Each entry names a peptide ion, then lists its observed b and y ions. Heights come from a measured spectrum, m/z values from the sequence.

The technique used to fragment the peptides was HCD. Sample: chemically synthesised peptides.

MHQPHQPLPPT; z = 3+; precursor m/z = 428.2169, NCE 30
120.07 17 y1
217.12 62 y2
269.11 35 b2
314.17 27 y3
316.14 6 b5 2+
380.17 100 b6 2+
397.17 19 b3
428.70 66 b7 2+
485.24 91 b8 2+
533.77 6 b9 2+
631.28 15 b5
759.34 18 b6
969.47 6 b8

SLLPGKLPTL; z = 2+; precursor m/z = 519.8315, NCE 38
132.10 40 y1
201.12 100 b2
233.15 9 y2
314.21 5 b3
330.20 50 y3
363.23 44 y7 2+
443.29 14 y4
571.38 4 y5
628.40 11 y6
725.46 46 y7
838.54 3 y8

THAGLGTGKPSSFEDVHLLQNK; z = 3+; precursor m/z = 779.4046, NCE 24
147.11 15 y1
239.11 69 b2
310.15 22 b3
376.72 6 y6 2+
426.26 15 y7 2+
480.26 17 b5
502.30 16 y4
743.35 32 b15 2+
752.44 16 y6
757.39 30 y13 2+
792.89 11 b16 2+
849.94 11 y15 2+
861.42 9 b17 2+
917.96 13 b18 2+
928.98 43 y17 2+
974.50 9 b19 2+
1014.03 50 y19 2+
1038.53 17 b20 2+
1049.55 100 y20 2+
1513.76 14 y13

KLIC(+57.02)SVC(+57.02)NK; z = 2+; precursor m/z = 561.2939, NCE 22
147.11 19 y1
242.19 44 b2
261.16 18 y2
355.27 42 b3
421.19 21 y3
440.70 9 y7 2+
488.24 3 b8 2+
497.25 14 y8 2+
515.30 16 b4
520.25 9 y4
602.33 3 b5
607.29 27 y5
701.40 23 b6
767.32 67 y6
861.43 18 b7
880.40 100 y7
975.48 15 b8
993.49 92 y8

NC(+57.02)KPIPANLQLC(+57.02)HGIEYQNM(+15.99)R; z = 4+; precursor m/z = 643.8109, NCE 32
175.12 22 y1
250.62 9 b4 2+
275.08 86 b2
307.16 6 b5 2+
322.15 9 y2
355.69 13 b6 2+
364.16 12 y5 2+
391.20 21 b7 2+
403.18 28 b3
436.20 44 y3
448.23 39 b8 2+
485.23 3 y7 2+
500.23 35 b4
504.77 20 b9 2+
564.26 41 y4
582.27 63 y9 2+
613.31 100 b5
653.98 33 y16 3+
662.28 39 y10 2+
718.82 84 y11 2+
727.32 47 y5
766.72 7 y19 3+
781.40 36 b7
782.85 47 y12 2+
802.40 6 b14 2+
839.40 48 y13 2+
856.36 51 y6
895.45 54 b8
896.42 76 y14 2+
931.94 25 y15 2+
969.45 11 y7
980.46 31 y16 2+
1008.53 10 b9
1026.47 50 y8
1085.53 5 y18 2+
1163.53 18 y9
1323.56 11 y10
1436.64 4 y11

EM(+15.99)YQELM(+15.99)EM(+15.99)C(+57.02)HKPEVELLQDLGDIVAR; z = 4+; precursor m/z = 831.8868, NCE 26
175.12 8 y1
246.16 8 y2
277.09 12 b2
345.22 14 y3
372.22 6 y7 2+
440.15 2 b3
458.31 18 y4
493.77 9 y9 2+
550.31 3 y10 2+
573.34 19 y5
630.36 100 y6
742.65 5 b17 3+
743.44 23 y7
780.34 5 b18 3+
858.47 51 y8
861.37 9 b20 3+
986.53 30 y9
1099.61 3 y10
1113.46 8 b17 2+
1120.06 5 y19 2+
1170.01 7 b18 2+
1291.55 6 b20 2+

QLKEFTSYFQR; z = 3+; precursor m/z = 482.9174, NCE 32
175.12 16 y1
225.63 4 y3 2+
242.15 2 b2
303.18 25 y2
307.16 6 y4 2+
370.24 1 b3
450.25 100 y3
499.29 3 b4
603.30 4 y9 2+
613.31 62 y4
646.36 3 b5
659.84 1 y10 2+
700.34 73 y5
747.40 2 b6
801.39 12 y6
834.44 2 b7
948.46 5 y7
1077.50 5 y8

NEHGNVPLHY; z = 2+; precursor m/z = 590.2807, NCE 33
182.08 6 y1
244.09 5 b2
319.14 100 y2
374.67 8 b7 2+
381.15 24 b3
432.22 6 y3
438.17 9 b4
468.74 78 y8 2+
499.74 22 b9 2+
529.28 59 y4
533.26 4 y9 2+
552.22 22 b5
628.35 8 y5
651.28 72 b6
742.39 8 y6
748.34 9 b7
799.41 45 y7
861.42 59 b8
936.47 19 y8

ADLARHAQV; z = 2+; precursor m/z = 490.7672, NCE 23
187.07 4 b2
246.14 11 y2
300.16 5 b3
317.18 5 y3
332.68 2 b6 2+
341.19 3 y6 2+
368.20 7 b7 2+
397.74 38 y7 2+
432.23 100 b8 2+
454.24 4 y4
455.25 9 y8 2+
527.29 5 b5
610.34 4 y5
664.35 14 b6
681.38 12 y6
735.39 29 b7
794.46 5 y7
863.45 1 b8

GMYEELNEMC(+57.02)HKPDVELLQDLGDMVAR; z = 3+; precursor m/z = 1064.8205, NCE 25
175.12 37 y1
246.16 12 y2
352.13 20 b3
476.26 33 y4
481.18 11 b4
610.22 22 b5
648.31 52 y6
723.30 17 b6
761.40 48 y7
761.81 12 b12 2+
835.92 30 y15 2+
867.85 33 b14 2+
876.42 58 y8
899.97 34 y16 2+
917.38 20 b15 2+
968.50 19 y17 2+
981.91 40 b16 2+
1004.48 100 y9
1038.45 59 b17 2+
1048.52 38 y18 2+
1094.99 65 b18 2+
1114.04 28 y19 2+
1117.57 54 y10
1159.02 32 b19 2+
1216.53 37 b20 2+
1230.65 34 y11
1235.58 51 y21 2+
1292.12 18 y22 2+
1356.64 35 y23 2+
1359.10 14 b23 2+
1458.76 33 y13
1670.84 39 y15

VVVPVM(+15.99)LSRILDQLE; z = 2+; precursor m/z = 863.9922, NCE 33
148.06 9 y1
199.14 100 b2
261.14 16 y2
298.21 8 b3
389.20 2 y3
395.27 2 b4
487.27 1 y8 2+
494.33 1 b5
504.23 1 y4
543.81 1 y9 2+
555.84 1 b10 2+
612.38 1 b11 2+
617.31 1 y5
617.33 1 y10 2+
641.37 1 b6
669.89 1 b12 2+
715.39 4 y12 2+
754.45 1 b7
764.92 1 y13 2+
814.46 1 y14 2+
886.50 1 y7
973.53 6 y8
997.59 1 b9
1086.62 5 y9
1110.67 1 b10
1223.75 1 b11
1233.65 4 y10
1332.72 1 y11
1338.78 1 b12
1429.77 7 y12
1466.84 1 b13
1528.84 1 y13